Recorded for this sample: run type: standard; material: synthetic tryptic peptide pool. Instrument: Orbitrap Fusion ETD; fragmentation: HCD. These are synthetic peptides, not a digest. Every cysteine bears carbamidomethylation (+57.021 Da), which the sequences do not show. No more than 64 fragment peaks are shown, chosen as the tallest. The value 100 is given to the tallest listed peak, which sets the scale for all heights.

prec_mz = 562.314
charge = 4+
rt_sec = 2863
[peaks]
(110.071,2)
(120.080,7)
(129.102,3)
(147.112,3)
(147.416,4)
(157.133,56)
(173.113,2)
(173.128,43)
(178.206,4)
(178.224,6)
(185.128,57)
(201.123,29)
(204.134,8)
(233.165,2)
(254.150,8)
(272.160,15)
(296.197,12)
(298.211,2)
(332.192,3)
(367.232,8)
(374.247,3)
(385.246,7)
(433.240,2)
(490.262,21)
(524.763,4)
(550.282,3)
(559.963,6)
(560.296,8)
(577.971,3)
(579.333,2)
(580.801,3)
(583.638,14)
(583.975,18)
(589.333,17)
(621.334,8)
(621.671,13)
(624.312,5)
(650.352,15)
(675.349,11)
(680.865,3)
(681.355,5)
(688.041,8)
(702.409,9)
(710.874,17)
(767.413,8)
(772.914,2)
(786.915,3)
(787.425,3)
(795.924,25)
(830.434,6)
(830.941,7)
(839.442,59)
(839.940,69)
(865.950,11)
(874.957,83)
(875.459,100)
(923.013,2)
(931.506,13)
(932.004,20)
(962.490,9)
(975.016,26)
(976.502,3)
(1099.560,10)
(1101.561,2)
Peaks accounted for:
mz,ion
875.459,y17²⁺+i
874.957,y17²⁺
839.940,y16²⁺+i
839.442,y16²⁺
185.128,b2
157.133,a2
173.128,internal-LS-CO
201.123,internal-LS
975.016,y19²⁺
795.924,y15²⁺
490.262,y5
932.004,y18²⁺+i
583.975,y17³⁺+i
710.874,y13²⁺
589.333,y6
272.160,internal-ALS
650.352,y19³⁺
583.638,y17³⁺
621.671,y18³⁺+i
931.506,y18²⁺
675.349,y12²⁺
865.950,y17-H2O²⁺
1099.560,y10
702.409,y7
962.490,y9
621.334,y18³⁺
560.296,y16³⁺+i
254.150,internal-ALS-H2O
367.232,b4-H2O
767.413,y14²⁺
204.134,y2
688.041,y20³⁺
830.941,y16-H2O²⁺+i
385.246,b4
559.963,y16³⁺
830.434,y16-H2O²⁺
147.112,y1
787.425,y15-H2O²⁺+i
332.192,y3
550.282,y10²⁺
786.915,y15-H2O²⁺
129.102,y1-H2O
298.211,b3
110.071,immonium H
433.240,y4
772.914,b15²⁺
Candidate: LALSIASGLAHLHMEIVGTQGK
Estimated probability: 99%
Modified residues: none
Elemental formula: C99H168N28O29S
Share of listed intensity explained: 92%
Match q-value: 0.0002
Observed mass: 2245.227 Da